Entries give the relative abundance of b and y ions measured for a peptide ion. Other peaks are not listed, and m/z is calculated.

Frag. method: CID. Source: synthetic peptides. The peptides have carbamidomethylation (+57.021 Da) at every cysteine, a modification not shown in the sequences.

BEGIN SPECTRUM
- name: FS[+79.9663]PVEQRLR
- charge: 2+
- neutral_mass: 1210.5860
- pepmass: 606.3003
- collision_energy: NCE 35
m/e;Relative intensity (%);ion
449.267;100;y_7++
511.195;2;b_4+
572.363;6;y_4+
640.238;1;b_5+
701.405;2;y_5+
1037.482;1;b_8+
END SPECTRUM

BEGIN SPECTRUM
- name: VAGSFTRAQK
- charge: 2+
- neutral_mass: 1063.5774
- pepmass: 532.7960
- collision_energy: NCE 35
m/e;Relative intensity (%);ion
171.113;9;b_2+
228.134;3;b_3+
275.171;1;y_2+
315.166;4;b_4+
346.208;5;y_3+
375.716;2;y_6++
395.714;2;b_8++
419.233;7;y_7++
447.743;100;y_8++
459.743;5;b_9++
462.235;3;b_5+
483.262;79;y_9++
502.310;9;y_4+
603.357;22;y_5+
719.383;8;b_7+
750.426;27;y_6+
790.421;8;b_8+
837.458;8;y_7+
894.479;43;y_8+
918.479;29;b_9+
965.516;6;y_9+
END SPECTRUM

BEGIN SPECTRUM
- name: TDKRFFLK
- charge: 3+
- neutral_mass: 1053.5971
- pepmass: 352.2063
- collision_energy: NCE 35
m/e;Relative intensity (%);ion
147.113;17;y_1+
173.092;7;b_3++
217.082;21;b_2+
251.143;3;b_4++
260.197;10;y_2+
277.670;28;y_4++
324.677;17;b_5++
355.721;7;y_5++
398.211;7;b_6++
407.265;28;y_3+
419.769;100;y_6++
454.753;52;b_7++
477.282;24;y_7++
501.278;24;b_4+
554.334;17;y_4+
END SPECTRUM

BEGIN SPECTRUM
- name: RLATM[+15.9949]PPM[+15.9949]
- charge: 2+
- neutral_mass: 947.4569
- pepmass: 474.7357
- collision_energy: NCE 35
m/e;Relative intensity (%);ion
263.106;4;y_2+
341.230;3;b_3+
343.686;1;b_6++
360.159;97;y_3+
392.213;3;b_7++
442.277;11;b_4+
507.194;4;y_4+
589.313;100;b_5+
608.242;2;y_5+
686.365;3;b_6+
END SPECTRUM

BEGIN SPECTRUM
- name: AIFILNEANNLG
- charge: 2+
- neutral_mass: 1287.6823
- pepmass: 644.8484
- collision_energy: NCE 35
m/e;Relative intensity (%);ion
332.197;29;b_3+
417.209;25;y_4+
445.281;42;b_4+
488.246;29;y_5+
558.365;100;b_5+
617.289;92;y_6+
672.408;46;b_6+
731.332;67;y_7+
801.451;46;b_7+
844.416;33;y_8+
872.488;33;b_8+
957.500;21;y_9+
986.531;17;b_9+
1100.573;96;b_10+
END SPECTRUM